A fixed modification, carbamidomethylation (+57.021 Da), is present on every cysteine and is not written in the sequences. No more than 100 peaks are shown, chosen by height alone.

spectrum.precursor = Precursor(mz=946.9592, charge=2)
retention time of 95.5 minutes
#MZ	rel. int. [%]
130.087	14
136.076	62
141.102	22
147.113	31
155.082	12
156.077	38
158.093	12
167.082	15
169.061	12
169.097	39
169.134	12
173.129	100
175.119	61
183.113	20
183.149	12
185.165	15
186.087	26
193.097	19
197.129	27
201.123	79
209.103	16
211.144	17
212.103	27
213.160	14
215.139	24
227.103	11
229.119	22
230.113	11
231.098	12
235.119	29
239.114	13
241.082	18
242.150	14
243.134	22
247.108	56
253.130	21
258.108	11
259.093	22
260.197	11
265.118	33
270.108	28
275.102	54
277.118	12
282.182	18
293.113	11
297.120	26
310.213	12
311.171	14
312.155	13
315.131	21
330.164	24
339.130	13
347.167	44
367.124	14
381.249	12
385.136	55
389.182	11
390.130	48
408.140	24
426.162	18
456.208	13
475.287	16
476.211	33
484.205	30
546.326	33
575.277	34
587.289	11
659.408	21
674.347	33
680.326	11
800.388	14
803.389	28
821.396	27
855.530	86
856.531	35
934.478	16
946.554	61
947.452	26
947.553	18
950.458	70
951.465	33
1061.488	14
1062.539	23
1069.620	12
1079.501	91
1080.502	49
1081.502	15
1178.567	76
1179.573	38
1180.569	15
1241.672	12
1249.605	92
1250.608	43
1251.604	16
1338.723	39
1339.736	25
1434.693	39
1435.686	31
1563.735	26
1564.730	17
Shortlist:
  EYDFPGDDVPVIAGSALK, probability 0.90
Chemical formula: C86H129N19O29
Calculated mass: 1891.9204 Da
Precursor mass error: -8.7 ppm
Explained intensity: 26%
Backbone bonds with an ion: 11 of 17
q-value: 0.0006
Source protein: Elongation factor Tu (tuf, P64028)
Location: 160-177
Species: Staphylococcus aureus
Observed mass: 1891.904 Da
Ions assigned:
130.09 y_1-NH3+
136.08 imm Y
147.11 y_1+
242.15 internal-IAG
260.20 y_2+
265.12 a_2+
270.11 internal-PGD
275.10 b_2-H2O+
293.11 b_2+
310.21 internal-PVI
312.16 internal-DVP
381.25 internal-PVIA
385.14 internal-PGDD
390.13 b_3-H2O+
408.14 b_3+
475.29 y_5+
484.21 internal-PGDDV
546.33 y_6+
659.41 y_7+
855.53 y_9+
856.53 y_9+ 13C
1069.62 y_11+
1241.67 y_13+
1338.72 y_14+
1339.74 y_14+ 13C

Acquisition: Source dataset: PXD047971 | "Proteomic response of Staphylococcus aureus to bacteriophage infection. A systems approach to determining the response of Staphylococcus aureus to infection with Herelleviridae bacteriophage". Species of origin: Staphylococcus aureus. Sample details: strain: SA191REV (sequence type 239); material: cells; medium: LB. Digestion of the proteins employed trypsin. Instrument = Q Exactive HF.